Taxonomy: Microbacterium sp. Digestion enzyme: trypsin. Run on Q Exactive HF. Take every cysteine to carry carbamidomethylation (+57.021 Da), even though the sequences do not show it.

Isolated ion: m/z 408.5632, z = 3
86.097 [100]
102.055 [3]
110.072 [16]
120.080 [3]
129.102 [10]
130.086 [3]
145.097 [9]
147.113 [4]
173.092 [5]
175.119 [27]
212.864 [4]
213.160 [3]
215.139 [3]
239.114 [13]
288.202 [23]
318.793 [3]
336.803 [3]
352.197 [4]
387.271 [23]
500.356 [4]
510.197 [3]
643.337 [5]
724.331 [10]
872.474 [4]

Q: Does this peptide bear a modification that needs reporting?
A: No modifications to list.

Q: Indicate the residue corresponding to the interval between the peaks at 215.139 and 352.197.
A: It works out to 137.058, which fits histidine (H) (residue mass 137.059).

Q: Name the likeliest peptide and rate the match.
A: LTHQEDIVLR
Confidence: 99%

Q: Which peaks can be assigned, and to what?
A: immonium L/I 86.097, immonium E 102.055, immonium H 110.072, y1 175.119, IV internal 213.160, b2 215.139, TH internal 239.114, y2 288.202, b3 352.197, y3 387.271, y4 500.356, HQED internal 510.197, b6 724.331, y7 872.474

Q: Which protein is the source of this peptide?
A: ROK family transcriptional regulator (PWF71_04870, A0AAJ6AQM3, Microbacterium maritypicum), residues 372 to 381 (shared; other genes: 1).

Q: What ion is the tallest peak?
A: At m/z 86.097: immonium L/I, corresponding to the immonium ion of leucine or isoleucine.

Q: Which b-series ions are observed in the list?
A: b2, b3 and b6.